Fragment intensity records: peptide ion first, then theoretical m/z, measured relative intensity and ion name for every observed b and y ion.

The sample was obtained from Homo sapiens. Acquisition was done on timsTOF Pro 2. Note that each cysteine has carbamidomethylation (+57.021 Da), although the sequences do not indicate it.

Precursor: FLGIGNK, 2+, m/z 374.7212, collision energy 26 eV
261.156   404 [y2]
318.177   999 [y3]
318.181   498 [b3]
431.261   260 [y4]
431.265   299 [b4]
488.283   570 [y5]
488.287   314 [b5]
601.367   476 [y6]
602.330   252 [b6]

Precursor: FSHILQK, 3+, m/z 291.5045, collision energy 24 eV
372.167   999 [b3]
388.255   377 [y3]
485.251   239 [b4]
501.340   415 [y4]
638.398   364 [y5]

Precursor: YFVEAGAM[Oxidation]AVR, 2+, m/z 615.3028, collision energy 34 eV
311.139   284 [b2]
345.224   197 [y3]
410.207   495 [b3]
492.260   151 [y4]
539.250   168 [b4]
563.297   165 [y5]
610.287   116 [b5]
620.318   220 [y6]
691.356   536 [y7]
820.398   999 [y8]
919.467   524 [y9]
956.418   156 [b9]
1066.535   104 [y10]